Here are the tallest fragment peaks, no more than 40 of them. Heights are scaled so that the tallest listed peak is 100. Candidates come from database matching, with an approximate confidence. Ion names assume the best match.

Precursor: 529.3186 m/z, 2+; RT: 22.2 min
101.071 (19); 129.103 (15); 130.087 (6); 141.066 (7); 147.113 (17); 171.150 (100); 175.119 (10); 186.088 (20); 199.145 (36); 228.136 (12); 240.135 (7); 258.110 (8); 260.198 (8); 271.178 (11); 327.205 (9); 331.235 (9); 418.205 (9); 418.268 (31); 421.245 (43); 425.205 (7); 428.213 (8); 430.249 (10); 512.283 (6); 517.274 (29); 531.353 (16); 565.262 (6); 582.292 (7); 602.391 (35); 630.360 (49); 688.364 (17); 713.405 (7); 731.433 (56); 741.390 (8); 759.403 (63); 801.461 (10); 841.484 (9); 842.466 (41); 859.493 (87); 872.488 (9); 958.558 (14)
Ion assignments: y1 = 147.113, y2 = 260.198, y3 = 331.235, y4 = 418.268, y5 = 531.353, y6 = 602.391, y7 = 731.433, y8 = 859.493, y8^2 = 430.249, y9 = 958.558, b2 = 199.145, b3 = 327.205, y1-18 = 129.103, y1-17 = 130.087, y8-18 = 841.484, y8-17 = 842.466, y8-18^2 = 421.245, a2 = 171.150, internal VQ = 228.136, internal QE = 258.110, imm Q = 101.071
Peptide matches:
  VVQEALSAIK, 99%
Precursor error: +4.5 ppm
Measured neutral mass: 1056.623 Da
Likely also present: GGALEIVNER (2+, m/z 529.29): y1 = 175.119, b3 = 186.088, y3 = 418.205, b5 = 428.213, y4 = 517.274, y5 = 630.360, y6 = 759.403, y7 = 872.488

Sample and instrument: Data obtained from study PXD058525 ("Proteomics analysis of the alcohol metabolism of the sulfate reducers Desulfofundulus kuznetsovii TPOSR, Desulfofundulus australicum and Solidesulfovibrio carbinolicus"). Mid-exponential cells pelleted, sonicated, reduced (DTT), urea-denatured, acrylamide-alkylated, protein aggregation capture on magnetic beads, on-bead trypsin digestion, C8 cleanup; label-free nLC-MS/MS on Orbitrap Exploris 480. Sample conditions: material: cells; genotype: wild type; treatment: electron donor: methanol; dose: 20 mM; medium: sulfate basal medium with cobalt and vitamin B12; time: mid-exponential phase. Enzyme: trypsin. Fragment spectra were generated by HCD and measured on Orbitrap Exploris 480.